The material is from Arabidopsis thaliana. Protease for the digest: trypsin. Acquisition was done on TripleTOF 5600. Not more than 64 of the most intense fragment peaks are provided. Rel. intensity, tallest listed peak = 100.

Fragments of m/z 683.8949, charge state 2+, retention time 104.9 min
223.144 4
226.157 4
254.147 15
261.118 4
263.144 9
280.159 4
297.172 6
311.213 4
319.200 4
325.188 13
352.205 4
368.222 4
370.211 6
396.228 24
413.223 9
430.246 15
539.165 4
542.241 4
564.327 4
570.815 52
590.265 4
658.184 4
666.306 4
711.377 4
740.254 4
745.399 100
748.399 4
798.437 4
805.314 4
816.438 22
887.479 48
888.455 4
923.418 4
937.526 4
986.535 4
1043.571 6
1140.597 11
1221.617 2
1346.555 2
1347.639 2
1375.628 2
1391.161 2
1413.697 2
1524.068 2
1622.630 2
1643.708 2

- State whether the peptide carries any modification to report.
  No modifications to list.

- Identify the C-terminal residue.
  The residue is arginine (R).

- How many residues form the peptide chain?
  The peptide is 14 residues long.

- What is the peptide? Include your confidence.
  LIPGVAAPAFPGTR (prob. 99%)

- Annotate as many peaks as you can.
  430.246: y4, 745.399: y7, 816.438: y8, 887.479: y9, 986.535: y10, 1043.571: y11, 1140.597: y12, 570.815: y12²⁺, 798.437: y8-H2O, 325.188: internal-PGVA, 396.228: internal-PGVAA, 413.223: internal-PAFP

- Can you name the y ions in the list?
  y4, y7, y8, y9, y10, y11 and y12.

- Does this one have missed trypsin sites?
  No.

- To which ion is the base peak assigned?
  m/z 745.399 is labelled y7, which refers to the last 7 residues (PAFPGTR), charge 1+.